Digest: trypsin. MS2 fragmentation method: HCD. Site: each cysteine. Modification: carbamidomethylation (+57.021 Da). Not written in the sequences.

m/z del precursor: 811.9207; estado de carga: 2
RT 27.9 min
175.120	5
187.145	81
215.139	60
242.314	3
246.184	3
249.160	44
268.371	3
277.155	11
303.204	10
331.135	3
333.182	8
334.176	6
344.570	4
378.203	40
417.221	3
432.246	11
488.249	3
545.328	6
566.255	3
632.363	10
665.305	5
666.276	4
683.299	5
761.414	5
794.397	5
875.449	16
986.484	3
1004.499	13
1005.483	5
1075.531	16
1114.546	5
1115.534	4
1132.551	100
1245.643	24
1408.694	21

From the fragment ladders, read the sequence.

The precursor at m/z 811.9207, charge 2+, has a neutral mass of 1621.827 Da.

We read the y series from the C-terminus, starting from water plus a proton (19.018):
y2 246.184: +227.166 = possibly K + V (order not shown)
y3 303.204: +57.020 = G
y4 432.246: +129.042 = E
y5 545.328: +113.082 = L/I
y6 632.363: +87.035 = S
y7 761.414: +129.051 = E
y8 875.449: +114.035 = N
y9 1004.499: +129.050 = E
y10 1075.531: +71.032 = A
y11 1132.551: +57.020 = G
y12 1245.643: +113.092 = L/I
y13 1408.694: +163.051 = Y
Last y ion to MH+: 214.14 = possibly L/I + T (order not shown)

b series, read from the N-terminus, beginning at a proton (1.007):
b2 215.139: +214.132 = possibly L/I + T (order not shown)
b3 378.203: +163.064 = Y

Result: <214.132>YLGAENESLEG<227.166>, incomplete where a mass is shown. L is written for L/I.

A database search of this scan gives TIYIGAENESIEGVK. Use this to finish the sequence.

TI weighs 214.132, for the gap of 214.132.
VK weighs 227.163, for the gap of 227.166.
Whole peptide: calculated 1621.820 Da, measured 1621.827.

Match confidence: firm
Identified fragments:
y2: 246.184
y3: 303.204
y4: 432.246
y5: 545.328
y6: 632.363
y7: 761.414
y8: 875.449
y9: 1004.499
y10: 1075.531
y11: 1132.551
y12: 1245.643
y13: 1408.694
b2: 215.139
b3: 378.203
y9-H2O: 986.484
y11-H2O: 1114.546
y11-NH3: 1115.534
a2: 187.145
IY-CO internal: 249.160
IY internal: 277.155
YIG internal: 334.176